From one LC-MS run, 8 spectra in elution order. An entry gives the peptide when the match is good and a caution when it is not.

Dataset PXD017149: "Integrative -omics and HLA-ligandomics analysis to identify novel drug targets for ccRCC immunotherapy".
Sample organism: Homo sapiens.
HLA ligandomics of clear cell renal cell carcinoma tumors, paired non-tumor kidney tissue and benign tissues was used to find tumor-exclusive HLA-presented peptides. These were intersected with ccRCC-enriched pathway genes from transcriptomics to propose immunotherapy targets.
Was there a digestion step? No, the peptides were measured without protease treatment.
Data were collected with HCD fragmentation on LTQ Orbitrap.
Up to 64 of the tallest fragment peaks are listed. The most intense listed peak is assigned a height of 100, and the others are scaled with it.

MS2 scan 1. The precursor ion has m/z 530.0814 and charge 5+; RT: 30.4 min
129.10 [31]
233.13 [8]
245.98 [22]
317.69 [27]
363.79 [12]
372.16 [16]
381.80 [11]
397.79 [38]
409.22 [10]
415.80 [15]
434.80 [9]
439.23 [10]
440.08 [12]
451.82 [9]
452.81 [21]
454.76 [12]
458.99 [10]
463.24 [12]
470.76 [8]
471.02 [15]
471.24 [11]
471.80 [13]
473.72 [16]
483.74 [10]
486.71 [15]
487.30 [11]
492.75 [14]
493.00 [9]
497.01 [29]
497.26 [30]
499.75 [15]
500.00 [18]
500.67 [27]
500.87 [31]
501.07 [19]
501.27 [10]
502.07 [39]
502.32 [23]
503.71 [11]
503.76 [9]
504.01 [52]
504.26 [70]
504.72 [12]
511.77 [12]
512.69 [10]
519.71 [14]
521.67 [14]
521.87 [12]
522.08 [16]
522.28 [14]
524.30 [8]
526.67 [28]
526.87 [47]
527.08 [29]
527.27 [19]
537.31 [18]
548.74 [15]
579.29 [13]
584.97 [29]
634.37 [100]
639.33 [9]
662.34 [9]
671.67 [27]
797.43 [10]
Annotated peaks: 409.22 (y3); 537.31 (y4); 634.37 (y5); 317.69 (y5^2); 797.43 (b7); 504.26 (b12^3); 584.97 (b14^3); 671.67 (b16^3); 439.23 (y7-NH3^2); 526.67 (precursor-NH3^5); 662.34 (precursor^4); 526.87 (precursor-NH3^5 iso1); 527.08 (precursor-NH3^5 iso2); 527.27 (precursor-NH3^5 iso3)
Peptide: GRRPARCYRYCKNKPYPKSRF (confidence 90%)

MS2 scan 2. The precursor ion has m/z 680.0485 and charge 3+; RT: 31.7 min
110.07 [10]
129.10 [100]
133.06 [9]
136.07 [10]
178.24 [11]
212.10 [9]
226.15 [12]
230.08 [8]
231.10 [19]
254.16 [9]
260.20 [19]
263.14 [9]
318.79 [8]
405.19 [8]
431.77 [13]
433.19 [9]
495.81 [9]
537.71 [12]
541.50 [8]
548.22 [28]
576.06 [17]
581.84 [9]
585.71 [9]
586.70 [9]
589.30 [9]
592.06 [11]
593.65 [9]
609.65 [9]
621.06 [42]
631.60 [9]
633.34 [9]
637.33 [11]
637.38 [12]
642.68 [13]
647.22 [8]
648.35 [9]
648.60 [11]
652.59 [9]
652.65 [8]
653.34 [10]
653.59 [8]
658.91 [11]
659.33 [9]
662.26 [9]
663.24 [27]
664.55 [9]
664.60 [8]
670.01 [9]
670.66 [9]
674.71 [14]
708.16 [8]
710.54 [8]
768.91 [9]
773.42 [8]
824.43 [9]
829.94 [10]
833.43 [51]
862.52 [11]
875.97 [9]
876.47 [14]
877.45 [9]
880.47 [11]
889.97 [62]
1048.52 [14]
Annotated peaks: 260.20 (y2); 876.47 (y8); 1048.52 (y10); 254.16 (b2); 637.38 (b6); 862.52 (b8); 431.77 (b8^2); 495.81 (b9^2); 581.84 (b11^2); 768.91 (b15^2); 833.43 (b16^2); 889.97 (b17^2); 824.43 (b16-H2O^2)
Peptide: PRKPSAPKKGDSSAEELKL (confidence 90%)

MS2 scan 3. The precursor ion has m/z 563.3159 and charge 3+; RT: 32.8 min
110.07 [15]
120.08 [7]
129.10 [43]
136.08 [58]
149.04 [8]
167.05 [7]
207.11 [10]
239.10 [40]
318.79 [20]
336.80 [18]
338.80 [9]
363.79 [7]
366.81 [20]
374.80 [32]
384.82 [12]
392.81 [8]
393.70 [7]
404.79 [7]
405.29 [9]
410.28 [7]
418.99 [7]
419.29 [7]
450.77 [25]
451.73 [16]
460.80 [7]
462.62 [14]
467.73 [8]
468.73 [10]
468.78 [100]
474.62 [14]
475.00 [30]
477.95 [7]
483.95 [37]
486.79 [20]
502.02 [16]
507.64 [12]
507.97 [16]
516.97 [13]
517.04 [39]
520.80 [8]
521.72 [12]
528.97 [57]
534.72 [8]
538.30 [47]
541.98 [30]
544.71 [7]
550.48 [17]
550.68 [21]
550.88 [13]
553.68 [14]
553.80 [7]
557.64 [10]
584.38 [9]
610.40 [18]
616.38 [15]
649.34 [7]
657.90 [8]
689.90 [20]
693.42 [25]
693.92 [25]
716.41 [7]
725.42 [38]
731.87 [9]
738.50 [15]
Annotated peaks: 239.10 (y2); 610.40 (b5); 738.50 (b6); 419.29 (b7^2); 689.90 (b11^2); 725.42 (b12^2); 410.28 (b7-H2O^2); 616.38 (b10-H2O^2); 716.41 (b12-H2O^2); 541.98 (precursor-CH4SO^3); 557.64 (precursor-NH3^3); 110.07 (imm(H)); 136.08 (imm(Y))
Peptide: INRIIKVM[Oxidation]KHEAYG (confidence 90%)

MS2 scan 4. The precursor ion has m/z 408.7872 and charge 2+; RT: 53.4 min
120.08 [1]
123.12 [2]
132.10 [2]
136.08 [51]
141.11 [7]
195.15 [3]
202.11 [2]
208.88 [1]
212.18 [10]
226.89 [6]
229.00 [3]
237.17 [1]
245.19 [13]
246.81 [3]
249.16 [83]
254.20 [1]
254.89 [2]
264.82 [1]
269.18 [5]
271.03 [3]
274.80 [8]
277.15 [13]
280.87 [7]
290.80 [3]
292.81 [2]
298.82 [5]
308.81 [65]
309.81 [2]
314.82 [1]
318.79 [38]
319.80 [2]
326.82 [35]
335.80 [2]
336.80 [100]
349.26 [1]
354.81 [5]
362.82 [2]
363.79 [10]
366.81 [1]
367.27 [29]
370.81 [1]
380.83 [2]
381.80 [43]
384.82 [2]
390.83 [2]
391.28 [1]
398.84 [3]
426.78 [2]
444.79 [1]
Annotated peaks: -
Peptide: not identified

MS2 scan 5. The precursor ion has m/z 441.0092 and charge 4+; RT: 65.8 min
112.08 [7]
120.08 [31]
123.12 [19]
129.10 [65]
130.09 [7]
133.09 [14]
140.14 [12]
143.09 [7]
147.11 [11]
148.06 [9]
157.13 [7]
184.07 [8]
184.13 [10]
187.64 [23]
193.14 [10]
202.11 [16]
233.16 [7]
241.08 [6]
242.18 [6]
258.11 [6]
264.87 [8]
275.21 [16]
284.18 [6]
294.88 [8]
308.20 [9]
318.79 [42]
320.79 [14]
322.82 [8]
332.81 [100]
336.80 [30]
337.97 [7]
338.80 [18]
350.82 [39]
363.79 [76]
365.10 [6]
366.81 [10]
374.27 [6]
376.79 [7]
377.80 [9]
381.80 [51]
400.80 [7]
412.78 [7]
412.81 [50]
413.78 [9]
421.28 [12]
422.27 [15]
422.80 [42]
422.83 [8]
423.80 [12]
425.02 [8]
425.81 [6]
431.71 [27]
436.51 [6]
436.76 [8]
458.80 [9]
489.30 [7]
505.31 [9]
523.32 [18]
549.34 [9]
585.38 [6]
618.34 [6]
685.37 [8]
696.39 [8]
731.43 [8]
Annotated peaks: 147.11 (y1); 275.21 (y2); 374.27 (y3); 187.64 (y3^2); 489.30 (y4); 618.34 (y5); 731.43 (y6); 129.10 (y1-H2O); 130.09 (y1-NH3); 523.32 (b5-H2O); 685.37 (b12-H2O^2); 436.51 (precursor-H2O^4); 436.76 (precursor-NH3^4); 120.08 (imm(F))
Peptide: EGLKLVDKFLEDVKK (confidence 90%)

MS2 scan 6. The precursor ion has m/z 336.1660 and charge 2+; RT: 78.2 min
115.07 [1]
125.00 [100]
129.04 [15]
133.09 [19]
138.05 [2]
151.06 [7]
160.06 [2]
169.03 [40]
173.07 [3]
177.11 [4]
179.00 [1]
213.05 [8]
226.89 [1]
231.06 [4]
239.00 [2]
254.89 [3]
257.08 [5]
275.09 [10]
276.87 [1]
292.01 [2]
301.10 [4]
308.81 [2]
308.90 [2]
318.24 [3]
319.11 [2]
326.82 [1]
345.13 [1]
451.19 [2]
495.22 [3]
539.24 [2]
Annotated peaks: -
Peptide: no confident match

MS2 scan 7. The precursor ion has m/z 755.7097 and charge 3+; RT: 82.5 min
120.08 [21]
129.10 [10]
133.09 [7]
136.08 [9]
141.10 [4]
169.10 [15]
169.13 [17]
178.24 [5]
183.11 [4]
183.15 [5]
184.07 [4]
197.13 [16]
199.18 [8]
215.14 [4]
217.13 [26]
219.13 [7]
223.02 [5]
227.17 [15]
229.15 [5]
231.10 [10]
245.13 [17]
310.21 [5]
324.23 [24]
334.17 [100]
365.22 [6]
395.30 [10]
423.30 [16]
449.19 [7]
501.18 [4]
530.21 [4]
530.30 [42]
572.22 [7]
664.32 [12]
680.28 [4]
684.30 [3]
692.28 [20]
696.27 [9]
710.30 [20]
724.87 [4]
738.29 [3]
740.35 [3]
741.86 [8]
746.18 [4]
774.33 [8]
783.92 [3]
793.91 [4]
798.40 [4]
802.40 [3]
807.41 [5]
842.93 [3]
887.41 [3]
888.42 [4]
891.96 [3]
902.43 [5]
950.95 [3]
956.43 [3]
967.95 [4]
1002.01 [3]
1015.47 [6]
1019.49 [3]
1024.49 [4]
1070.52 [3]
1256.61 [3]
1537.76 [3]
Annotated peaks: 530.21 (b5); 956.43 (b9); 1256.61 (b12); 842.93 (b16^2); 120.08 (imm(F))
Peptide: PSSEELQANKATLVCLVSDFN (confidence 30%); another sequence or form (confidence 70%)

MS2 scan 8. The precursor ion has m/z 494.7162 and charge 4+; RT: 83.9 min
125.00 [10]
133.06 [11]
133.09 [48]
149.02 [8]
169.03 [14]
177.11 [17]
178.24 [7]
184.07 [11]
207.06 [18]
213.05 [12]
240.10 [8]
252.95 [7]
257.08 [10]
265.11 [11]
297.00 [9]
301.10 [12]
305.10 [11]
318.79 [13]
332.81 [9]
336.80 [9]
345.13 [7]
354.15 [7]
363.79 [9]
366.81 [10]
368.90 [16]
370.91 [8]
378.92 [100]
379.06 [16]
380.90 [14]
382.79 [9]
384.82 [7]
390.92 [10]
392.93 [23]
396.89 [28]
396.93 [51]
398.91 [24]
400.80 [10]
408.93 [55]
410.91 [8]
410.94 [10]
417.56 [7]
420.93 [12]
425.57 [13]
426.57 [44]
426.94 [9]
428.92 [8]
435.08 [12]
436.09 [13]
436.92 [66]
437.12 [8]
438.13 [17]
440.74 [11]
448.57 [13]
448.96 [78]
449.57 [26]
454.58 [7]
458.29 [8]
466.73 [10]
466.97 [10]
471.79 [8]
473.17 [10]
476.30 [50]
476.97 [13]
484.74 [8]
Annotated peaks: -
Peptide: unassigned